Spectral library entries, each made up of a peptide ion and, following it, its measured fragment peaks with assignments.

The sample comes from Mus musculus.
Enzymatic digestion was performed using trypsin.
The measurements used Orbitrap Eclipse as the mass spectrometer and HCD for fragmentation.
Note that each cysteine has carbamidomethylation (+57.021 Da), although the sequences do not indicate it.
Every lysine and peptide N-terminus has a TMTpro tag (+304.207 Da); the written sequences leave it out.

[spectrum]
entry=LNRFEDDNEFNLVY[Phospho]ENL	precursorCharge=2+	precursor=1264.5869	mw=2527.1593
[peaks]
120.081 152 imm F
138.055 78
181.574 159
181.581 521
200.139 73
216.042 218 imm Y(ph)
227.102 52
228.134 46 y2-H2O+
229.118 48 y2-NH3+
230.170 97
233.180 51
246.145 66 y2+
248.194 61
262.119 108
294.144 63
305.214 163 whole tag
315.110 61
343.105 118
355.069 83
373.079 147
376.251 68
388.288 52
418.297 71 b1+
451.319 140
456.190 52 internal LVY[Phospho]
540.293 96
548.370 54
597.807 87
598.307 127
655.329 78
671.416 44 b3-NH3+
688.441 53 b3+
705.853 84
719.350 207 b9++
774.322 45
778.887 50
779.387 81
792.883 117 b10++
793.384 225
827.398 47
835.905 50
836.409 128
840.903 43 b11-H2O++
841.398 166 b11-NH3++
849.905 532 b11++
850.406 1000 b11++ M+1
884.441 76
892.950 116
898.438 68
906.447 87 b12++
906.948 226
936.560 48 a5+
947.973 47
956.483 67
964.553 58 b5+
1079.577 100 b6+
1080.583 146
1194.605 140 b7+
1195.610 171 b7+ M+1
1437.693 65 b9+
1438.699 76 b9+ M+1
1557.758 65
1699.799 87
1784.895 71
Match confidence: confident, 99%